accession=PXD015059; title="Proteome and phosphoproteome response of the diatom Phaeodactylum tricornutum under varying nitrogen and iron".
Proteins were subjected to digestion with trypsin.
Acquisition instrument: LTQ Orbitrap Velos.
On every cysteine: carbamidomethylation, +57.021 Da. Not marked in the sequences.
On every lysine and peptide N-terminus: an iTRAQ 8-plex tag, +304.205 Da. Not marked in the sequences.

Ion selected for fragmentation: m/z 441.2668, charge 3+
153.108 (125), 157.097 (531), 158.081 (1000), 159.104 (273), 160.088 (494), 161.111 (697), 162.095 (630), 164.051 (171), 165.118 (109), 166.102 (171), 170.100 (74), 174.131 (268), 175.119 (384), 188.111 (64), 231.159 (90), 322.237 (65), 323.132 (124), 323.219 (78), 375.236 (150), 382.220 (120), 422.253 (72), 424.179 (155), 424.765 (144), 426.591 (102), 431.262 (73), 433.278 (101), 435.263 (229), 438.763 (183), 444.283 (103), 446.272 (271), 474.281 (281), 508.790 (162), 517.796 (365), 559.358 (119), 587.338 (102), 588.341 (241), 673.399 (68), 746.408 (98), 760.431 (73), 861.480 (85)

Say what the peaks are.
175.119 -> y1, 231.159 -> b1++, 375.236 -> y3, 382.220 -> b4++, 435.263 -> prec-H2O+++, 438.763 -> b5++, 446.272 -> y4, 474.281 -> b6++, 508.790 -> b7-H2O++, 517.796 -> b7++, 559.358 -> y5, 673.399 -> y6, 746.408 -> b4-NH3, 760.431 -> y7, 861.480 -> y8

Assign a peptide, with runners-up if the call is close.
RTSNLASIR, probability 99%

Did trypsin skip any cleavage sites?
No cut occurred after R1, so the count is 1.